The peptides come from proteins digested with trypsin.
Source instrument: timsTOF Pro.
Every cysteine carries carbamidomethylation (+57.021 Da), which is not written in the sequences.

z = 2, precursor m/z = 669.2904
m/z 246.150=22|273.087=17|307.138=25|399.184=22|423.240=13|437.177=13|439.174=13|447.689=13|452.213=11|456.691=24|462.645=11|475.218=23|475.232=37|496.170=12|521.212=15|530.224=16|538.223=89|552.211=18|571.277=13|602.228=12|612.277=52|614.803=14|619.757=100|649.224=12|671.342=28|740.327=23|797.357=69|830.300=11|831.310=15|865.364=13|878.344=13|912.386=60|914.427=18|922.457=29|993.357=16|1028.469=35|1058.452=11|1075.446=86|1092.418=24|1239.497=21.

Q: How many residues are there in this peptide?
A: 11 residues in total.

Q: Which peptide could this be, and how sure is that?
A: VYYDGQHNDAR, high, 99%

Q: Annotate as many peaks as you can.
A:
y2: 246.150
y7^2: 399.184
y8-H2O^2: 447.689
y8^2: 456.691
y4: 475.232
y9^2: 538.223
y5: 612.277
y10^2: 619.757
y6: 740.327
y7: 797.357
y8: 912.386
y9: 1075.446
b9: 1092.418

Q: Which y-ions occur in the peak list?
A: y2, y4, y5, y6, y7, y8, y9 and y10.

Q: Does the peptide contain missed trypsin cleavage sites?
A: None present.

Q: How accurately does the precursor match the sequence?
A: The expected m/z is 669.2971, making the error -10.0 ppm.